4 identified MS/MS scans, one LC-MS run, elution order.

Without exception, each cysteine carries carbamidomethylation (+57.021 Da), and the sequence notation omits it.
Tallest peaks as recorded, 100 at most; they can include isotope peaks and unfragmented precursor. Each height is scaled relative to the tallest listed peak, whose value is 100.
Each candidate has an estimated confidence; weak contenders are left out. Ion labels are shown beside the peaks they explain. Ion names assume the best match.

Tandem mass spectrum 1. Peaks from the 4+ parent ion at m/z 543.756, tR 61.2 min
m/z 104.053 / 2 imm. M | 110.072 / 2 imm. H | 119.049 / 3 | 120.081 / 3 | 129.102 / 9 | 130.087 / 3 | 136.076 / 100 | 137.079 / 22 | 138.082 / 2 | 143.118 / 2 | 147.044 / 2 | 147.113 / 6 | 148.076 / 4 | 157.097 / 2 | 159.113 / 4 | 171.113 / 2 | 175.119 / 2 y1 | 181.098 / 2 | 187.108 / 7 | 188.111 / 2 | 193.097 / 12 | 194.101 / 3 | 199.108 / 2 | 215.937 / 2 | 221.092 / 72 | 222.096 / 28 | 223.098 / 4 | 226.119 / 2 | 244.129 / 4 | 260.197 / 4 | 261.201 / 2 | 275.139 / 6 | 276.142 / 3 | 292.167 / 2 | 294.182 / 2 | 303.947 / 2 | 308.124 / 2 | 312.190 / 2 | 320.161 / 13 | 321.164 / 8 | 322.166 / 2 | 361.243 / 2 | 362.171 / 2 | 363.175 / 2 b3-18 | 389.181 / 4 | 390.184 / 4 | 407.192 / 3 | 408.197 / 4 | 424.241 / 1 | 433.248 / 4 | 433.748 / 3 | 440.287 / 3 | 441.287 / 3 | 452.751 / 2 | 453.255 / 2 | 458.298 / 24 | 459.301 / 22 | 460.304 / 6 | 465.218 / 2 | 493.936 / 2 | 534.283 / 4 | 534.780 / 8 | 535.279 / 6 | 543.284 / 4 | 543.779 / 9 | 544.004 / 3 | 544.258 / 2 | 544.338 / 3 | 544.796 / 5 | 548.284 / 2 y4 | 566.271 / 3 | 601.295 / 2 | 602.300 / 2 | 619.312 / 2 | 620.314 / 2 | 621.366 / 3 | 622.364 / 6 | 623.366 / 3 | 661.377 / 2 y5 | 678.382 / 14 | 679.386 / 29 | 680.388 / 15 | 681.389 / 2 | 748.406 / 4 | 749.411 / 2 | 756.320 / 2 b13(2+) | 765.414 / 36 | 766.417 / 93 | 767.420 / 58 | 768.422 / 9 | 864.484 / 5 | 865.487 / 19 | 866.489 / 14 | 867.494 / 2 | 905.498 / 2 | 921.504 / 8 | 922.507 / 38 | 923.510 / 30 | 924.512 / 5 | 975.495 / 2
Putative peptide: HDKTEDDADREAQLLEMR
Reliability: 0.90
Alternatives: nothing close
Cleavages seen: 3 of 17; Protein: Kinesin family member 13B (Kif13b, A0A286YCV9)
Likely co-fragmented peptide: YGVSGYPTLK, 2+, precursor 542.79. Ions: 147.113 y1, 221.092 b2, 260.197 y2, 320.161 b3, 361.243 y3, 407.192 b4, 458.298 y4, 678.382 y6, 765.414 y7, 864.484 y8, 921.504 y9

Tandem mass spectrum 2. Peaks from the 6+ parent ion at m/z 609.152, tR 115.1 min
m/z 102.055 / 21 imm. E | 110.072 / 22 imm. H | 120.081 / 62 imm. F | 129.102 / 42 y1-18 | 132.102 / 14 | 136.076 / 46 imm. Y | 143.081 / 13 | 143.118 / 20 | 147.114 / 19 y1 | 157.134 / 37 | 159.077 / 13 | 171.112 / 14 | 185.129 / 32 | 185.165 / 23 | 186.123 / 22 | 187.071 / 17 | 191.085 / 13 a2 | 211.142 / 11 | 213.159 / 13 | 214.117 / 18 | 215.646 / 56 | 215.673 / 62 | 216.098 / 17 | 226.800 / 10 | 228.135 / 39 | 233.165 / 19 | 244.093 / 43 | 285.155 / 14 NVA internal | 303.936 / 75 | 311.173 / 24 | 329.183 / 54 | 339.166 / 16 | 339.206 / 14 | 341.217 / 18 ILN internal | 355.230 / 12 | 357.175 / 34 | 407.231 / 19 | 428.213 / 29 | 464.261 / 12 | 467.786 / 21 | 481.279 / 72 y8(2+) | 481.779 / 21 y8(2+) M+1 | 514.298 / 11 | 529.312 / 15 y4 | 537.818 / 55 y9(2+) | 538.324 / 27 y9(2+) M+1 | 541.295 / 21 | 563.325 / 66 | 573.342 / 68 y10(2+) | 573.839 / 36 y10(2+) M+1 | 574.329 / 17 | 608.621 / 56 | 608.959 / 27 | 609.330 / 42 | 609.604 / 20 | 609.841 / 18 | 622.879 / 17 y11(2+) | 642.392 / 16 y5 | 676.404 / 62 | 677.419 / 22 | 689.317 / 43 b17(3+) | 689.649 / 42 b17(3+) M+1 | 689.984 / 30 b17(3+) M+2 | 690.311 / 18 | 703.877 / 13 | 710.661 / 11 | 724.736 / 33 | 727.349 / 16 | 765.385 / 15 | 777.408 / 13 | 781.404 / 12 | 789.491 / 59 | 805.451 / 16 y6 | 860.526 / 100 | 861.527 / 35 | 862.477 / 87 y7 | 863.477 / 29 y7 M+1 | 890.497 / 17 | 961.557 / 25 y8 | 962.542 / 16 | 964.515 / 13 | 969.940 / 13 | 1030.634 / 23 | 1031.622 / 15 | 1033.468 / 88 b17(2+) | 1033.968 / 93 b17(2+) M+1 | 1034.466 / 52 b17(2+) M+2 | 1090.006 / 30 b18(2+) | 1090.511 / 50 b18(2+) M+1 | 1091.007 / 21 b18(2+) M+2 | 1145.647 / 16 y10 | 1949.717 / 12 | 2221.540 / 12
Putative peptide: SMETHIIHTFKEDFYGEILNVAIVGYLRPEK
Reliability: 0.90
Alternatives: nothing close
Cleavages seen: 11 of 30; Protein: Riboflavin kinase (Rfk, Q8CFV9)

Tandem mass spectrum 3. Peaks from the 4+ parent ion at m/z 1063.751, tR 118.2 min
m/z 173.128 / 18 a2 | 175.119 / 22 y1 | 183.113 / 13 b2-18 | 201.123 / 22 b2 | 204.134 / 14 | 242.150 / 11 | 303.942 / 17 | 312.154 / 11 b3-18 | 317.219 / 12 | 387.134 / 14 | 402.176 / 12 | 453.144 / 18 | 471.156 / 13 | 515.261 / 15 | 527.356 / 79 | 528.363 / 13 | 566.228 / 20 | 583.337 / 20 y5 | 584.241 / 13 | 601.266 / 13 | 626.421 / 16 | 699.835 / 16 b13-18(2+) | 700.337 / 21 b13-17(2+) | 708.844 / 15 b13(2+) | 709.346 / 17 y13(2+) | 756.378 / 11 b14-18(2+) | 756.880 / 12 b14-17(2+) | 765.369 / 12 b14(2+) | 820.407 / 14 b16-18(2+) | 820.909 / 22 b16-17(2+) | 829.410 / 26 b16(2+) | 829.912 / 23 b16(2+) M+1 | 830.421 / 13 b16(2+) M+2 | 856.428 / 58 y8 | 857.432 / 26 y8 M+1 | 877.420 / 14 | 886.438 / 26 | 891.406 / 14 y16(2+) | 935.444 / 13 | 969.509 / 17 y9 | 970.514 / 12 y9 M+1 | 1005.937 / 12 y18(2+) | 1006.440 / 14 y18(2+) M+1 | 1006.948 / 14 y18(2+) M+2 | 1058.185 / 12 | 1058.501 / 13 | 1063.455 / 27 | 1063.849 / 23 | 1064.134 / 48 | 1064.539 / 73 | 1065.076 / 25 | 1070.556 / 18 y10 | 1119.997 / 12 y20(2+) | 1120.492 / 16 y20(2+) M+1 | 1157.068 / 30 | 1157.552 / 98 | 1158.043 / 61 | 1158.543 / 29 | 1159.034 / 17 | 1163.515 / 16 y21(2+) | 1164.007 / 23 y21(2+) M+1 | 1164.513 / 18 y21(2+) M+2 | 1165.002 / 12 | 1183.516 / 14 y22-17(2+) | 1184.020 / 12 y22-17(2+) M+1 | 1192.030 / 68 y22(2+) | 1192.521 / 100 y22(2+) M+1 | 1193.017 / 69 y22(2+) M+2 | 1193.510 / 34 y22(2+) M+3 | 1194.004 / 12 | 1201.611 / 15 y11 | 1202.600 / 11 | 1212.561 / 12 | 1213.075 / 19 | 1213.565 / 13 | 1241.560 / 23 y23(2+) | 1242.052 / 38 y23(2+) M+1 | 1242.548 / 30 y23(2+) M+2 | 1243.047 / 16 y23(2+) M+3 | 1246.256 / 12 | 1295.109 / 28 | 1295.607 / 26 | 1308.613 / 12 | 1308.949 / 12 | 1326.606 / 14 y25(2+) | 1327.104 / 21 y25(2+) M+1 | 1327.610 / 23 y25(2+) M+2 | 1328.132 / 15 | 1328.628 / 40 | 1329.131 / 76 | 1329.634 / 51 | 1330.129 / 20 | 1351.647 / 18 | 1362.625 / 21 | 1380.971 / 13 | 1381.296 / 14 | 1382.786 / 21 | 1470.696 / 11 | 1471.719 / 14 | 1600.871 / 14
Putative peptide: ISESTAQNYAHLTIAGLVGSIDNDFCGTDMTIGTDSALHR
Reliability: 0.99
Alternatives: nothing close
Cleavages seen: 18 of 39; Protein: ATP-dependent 6-phosphofructokinase, liver type (Pfkl, P12382)
Likely co-fragmented peptide: LGAGYGLLSEAELQVVPIIGK, 2+, precursor 1064.10. Ions: 204.134 y2, 242.150 b3, 317.219 y3, 527.356 y5, 626.421 y6, 1382.786 y13

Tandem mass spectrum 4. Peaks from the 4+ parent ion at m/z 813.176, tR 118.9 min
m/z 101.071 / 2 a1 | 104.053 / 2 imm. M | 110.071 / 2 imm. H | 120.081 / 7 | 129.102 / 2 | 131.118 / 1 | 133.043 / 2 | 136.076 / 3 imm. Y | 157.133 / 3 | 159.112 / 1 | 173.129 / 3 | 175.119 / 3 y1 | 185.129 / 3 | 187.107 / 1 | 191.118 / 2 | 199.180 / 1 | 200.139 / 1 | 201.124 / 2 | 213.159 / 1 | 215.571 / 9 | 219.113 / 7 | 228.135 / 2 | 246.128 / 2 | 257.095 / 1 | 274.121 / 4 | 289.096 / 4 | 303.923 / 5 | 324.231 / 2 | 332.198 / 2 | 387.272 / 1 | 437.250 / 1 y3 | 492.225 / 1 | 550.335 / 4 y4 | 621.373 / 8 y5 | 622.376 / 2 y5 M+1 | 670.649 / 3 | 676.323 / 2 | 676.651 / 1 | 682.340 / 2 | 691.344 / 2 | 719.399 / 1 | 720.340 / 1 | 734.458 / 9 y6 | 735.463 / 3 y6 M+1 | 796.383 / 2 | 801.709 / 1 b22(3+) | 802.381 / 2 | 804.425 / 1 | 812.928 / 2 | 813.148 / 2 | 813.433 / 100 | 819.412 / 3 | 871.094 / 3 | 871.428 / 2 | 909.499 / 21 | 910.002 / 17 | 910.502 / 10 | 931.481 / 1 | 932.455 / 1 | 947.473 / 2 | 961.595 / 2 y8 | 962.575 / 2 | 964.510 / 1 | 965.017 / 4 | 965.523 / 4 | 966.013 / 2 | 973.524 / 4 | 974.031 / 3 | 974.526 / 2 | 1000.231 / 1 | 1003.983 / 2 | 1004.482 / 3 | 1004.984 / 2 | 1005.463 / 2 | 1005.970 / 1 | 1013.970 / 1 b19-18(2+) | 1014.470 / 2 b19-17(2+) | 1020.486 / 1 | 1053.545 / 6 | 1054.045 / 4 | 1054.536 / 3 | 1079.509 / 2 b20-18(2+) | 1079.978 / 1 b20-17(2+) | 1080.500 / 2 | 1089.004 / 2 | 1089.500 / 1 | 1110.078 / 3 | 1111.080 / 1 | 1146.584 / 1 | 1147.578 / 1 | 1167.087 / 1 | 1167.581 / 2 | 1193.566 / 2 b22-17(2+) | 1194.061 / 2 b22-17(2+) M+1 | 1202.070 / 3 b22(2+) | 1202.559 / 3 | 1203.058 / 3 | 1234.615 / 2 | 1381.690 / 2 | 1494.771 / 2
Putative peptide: QALEDLEKTSGHDHPDVATMLNILALVYR
Reliability: 0.90
Alternatives: nothing close
Cleavages seen: 7 of 28
Likely co-fragmented peptide: FALCQPLLLFSSLQHGYSLSR, 3+, precursor 813.10. Ions: 219.113 b2, 332.198 b3, 492.225 b4, 819.412 y7, 947.473 y8, 1234.615 y11, 1381.690 y12, 1494.771 y13

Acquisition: Organism(s): Mus musculus. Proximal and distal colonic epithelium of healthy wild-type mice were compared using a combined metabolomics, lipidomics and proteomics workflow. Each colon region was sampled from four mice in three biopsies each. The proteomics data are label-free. Experimental condition: genotype: wild type; health: healthy. Peptides were generated by digestion with trypsin. Fragmentation: HCD; instrument: Q Exactive HF-X.